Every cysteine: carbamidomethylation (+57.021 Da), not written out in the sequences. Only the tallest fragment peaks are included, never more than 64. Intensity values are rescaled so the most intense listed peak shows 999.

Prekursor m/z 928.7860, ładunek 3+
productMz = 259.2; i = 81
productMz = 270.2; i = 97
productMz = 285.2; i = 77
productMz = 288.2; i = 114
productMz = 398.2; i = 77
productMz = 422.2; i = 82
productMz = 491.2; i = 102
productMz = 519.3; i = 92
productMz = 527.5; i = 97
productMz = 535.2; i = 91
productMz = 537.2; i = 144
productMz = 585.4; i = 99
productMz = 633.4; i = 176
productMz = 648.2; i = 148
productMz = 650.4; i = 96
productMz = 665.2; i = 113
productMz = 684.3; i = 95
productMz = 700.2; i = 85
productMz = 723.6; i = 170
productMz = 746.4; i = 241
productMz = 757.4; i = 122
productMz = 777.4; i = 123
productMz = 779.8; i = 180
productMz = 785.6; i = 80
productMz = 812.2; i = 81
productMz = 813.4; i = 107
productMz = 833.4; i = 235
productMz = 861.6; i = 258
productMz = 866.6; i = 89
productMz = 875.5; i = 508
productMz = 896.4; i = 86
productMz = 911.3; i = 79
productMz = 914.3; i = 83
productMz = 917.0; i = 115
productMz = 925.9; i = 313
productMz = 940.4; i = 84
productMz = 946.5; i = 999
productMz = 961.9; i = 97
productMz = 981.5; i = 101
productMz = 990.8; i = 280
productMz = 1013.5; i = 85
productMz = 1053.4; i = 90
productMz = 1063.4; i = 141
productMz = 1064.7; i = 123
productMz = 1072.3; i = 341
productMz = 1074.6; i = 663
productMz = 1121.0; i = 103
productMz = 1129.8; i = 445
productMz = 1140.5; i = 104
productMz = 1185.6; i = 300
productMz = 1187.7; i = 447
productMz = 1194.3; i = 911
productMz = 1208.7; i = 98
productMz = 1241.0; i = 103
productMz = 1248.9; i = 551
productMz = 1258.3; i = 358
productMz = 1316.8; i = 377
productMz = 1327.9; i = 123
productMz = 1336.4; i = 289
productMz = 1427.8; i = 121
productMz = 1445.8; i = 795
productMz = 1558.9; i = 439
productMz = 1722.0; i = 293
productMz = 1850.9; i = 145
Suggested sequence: IGVQEDYEEYIEELKAEISEELR [near certain, 99%]
Mods: none
Elemental formula: C122H190N28O46
Precursor error: -1.0 ppm
Intensity explained: 72%
Bond coverage: 18 of 22
Neutral mass: 2783.336 Da
Order taken from the database: G2-V3, S19-E21, L22-R23
What each peak is: 270.2 (b3), 288.2 (y2), 398.2 (b4), 527.5 (b5), 633.4 (y5), 723.6 (y12++), 746.4 (y6), 777.4 (a7), 779.8 (y13++), 861.6 (y14++), 875.5 (y7), 917.0 (y15-H2O++), 925.9 (y15++), 946.5 (y8), 990.8 (y16++), 1072.3 (y17++), 1074.6 (y9), 1129.8 (y18++), 1187.7 (y10), 1194.3 (y19++), 1248.9 (b21++), 1258.3 (y20++), 1316.8 (y11), 1336.4 (y22++), 1427.8 (y12-H2O), 1445.8 (y12), 1558.9 (y13), 1722.0 (y14), 1850.9 (y15)

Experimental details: Sample conditions: run type: fraction series; organism: Candidatus Nanohaloarchaeum antarcticus with Halorubrum lacusprofundi (enrichment co-culture); material: cells (whole cell protein extract); extract: SDS-PAGE gel slice, in-gel trypsin digest; fraction: gel slice below 52 kDa. The proteins had been digested by trypsin. Spectra were acquired on Orbitrap Fusion Lumos. Fragment m/z values are accurate only to about 0.5.